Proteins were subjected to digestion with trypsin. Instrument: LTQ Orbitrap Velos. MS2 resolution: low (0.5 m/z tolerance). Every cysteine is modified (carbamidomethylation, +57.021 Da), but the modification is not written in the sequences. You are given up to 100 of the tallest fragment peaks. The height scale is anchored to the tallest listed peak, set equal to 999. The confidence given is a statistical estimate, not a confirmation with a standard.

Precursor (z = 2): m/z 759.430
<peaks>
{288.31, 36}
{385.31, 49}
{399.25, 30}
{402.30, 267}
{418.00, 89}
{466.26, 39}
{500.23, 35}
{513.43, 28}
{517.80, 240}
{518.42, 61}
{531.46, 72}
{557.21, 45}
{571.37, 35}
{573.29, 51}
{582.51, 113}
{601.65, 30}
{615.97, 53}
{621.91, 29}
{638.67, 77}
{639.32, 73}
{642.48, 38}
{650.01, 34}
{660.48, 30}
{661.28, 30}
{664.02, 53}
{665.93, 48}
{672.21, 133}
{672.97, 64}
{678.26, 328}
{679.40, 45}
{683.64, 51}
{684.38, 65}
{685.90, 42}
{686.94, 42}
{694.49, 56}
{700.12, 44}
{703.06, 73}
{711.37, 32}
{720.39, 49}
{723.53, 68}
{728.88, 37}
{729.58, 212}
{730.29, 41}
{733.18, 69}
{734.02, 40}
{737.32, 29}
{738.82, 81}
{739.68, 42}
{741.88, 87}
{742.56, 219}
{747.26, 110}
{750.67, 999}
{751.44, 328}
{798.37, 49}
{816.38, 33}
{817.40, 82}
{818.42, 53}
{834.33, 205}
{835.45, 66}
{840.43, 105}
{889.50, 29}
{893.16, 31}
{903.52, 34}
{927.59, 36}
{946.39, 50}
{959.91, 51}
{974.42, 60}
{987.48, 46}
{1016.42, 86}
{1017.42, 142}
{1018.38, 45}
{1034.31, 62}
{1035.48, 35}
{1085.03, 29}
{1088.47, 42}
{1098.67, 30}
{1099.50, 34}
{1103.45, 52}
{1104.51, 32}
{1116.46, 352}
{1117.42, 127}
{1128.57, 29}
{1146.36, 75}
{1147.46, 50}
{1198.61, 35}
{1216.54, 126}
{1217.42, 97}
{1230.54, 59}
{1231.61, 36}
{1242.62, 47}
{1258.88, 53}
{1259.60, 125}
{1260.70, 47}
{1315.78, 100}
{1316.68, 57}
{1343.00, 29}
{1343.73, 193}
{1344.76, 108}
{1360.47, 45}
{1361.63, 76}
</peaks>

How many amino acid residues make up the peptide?
Number of residues: 12.

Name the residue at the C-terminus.
Arginine [R].

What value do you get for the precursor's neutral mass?
Take the m/z, subtract 1.00728, multiply what remains by 2, and you get 1516.845 Da.

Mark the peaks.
{"y2": 288.31, "y3": 402.30, "y5": 678.26, "y6": 834.33, "y6²⁺": 418.00, "y8²⁺": 517.80, "y9²⁺": 582.51, "b6": 684.38, "b7": 840.43, "b8": 987.48, "b9": 1116.46, "b10": 1230.54, "b11": 1343.73, "b11²⁺": 672.21, "y6-H2O": 816.38, "y6-NH3": 817.40, "y7-NH3": 946.39, "y8-H2O": 1016.42, "y8-NH3": 1017.42, "y10-NH3": 1259.60, "b4-H2O": 466.26, "b9-H2O": 1098.67, "b9-NH3": 1099.50, "precursor-H2O²⁺": 750.67, "y5 isotope": 679.40, "y6-NH3 isotope": 818.42, "y6 isotope": 835.45, "y8-NH3 isotope": 1018.38, "b9 isotope": 1117.42, "b10 isotope": 1231.61, "y10-NH3 isotope": 1260.70, "b11 isotope": 1344.76}

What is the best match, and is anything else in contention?
IKLEAERFENLR (0.99)

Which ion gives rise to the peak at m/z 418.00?
m/z 418.00, ion y6²⁺, the last 6 residues (RFENLR), charge 2+.

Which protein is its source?
Serine--tRNA ligase, cytoplasmic (SARS1, P49591), residues 122 to 133.

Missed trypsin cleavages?
2 missed: after K2 and R7.

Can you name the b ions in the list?
b6, b7, b8, b9, b10 and b11.